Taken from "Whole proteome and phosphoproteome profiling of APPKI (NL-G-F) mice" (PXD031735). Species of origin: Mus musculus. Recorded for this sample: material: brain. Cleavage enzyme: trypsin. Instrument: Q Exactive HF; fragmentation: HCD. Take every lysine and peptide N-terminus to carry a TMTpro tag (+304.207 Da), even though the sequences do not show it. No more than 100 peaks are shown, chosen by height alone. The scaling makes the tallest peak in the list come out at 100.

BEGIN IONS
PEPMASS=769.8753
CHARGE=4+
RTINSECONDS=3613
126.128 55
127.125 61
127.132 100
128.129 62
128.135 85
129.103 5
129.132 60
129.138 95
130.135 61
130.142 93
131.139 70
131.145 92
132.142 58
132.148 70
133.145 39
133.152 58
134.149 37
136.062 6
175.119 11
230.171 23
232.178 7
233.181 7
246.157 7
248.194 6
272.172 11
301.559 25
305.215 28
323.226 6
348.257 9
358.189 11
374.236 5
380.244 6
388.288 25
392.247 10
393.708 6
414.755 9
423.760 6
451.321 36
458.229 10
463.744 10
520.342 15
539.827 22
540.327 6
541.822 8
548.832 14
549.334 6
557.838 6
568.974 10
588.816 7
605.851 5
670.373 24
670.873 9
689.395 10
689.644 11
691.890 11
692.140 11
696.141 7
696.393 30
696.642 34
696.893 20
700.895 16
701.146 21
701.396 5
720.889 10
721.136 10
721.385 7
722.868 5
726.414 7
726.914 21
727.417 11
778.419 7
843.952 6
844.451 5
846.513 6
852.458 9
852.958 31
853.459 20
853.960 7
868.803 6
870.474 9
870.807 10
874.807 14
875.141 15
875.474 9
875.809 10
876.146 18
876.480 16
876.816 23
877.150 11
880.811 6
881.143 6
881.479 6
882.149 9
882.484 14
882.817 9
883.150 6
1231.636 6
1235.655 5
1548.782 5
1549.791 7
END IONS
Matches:
  SKEEQELHDIHS[Phospho]T[Phospho]RS[Phospho]K | probable
Calculated mass: 3075.4650 Da
Precursor mass error: +2.3 ppm
Explained intensity: 65%
Bonds covered: 7 of 15
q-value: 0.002
Protein match: Neuronal membrane glycoprotein M6-a (Gpm6a, P35802)
Species: Mus musculus
Order not fixed by the main ion series: K2-E4, H8-D9, I10-S15
Peak assignments: 126.128 reporter, 127.125 reporter, 127.132 reporter, 128.129 reporter, 128.135 reporter, 129.132 reporter, 129.138 reporter, 130.135 reporter, 130.142 reporter, 131.139 reporter, 131.145 reporter, 132.142 reporter, 132.148 reporter, 133.145 reporter, 133.152 reporter, 134.149 reporter, 305.215 cleaved tag, 392.247 b1, 451.321 y1, 520.342 y2-H3PO4, 541.822 b4++, 568.974 b9+++, 605.851 b5++, 670.373 b6++, 670.873 b6++ 13C, 726.914 b7++, 727.417 b7++ 13C, 843.952 b9-H2O++, 844.451 b9-H2O++ 13C, 852.958 b9++, 853.459 b9++ 13C, 853.960 b9++ 13C2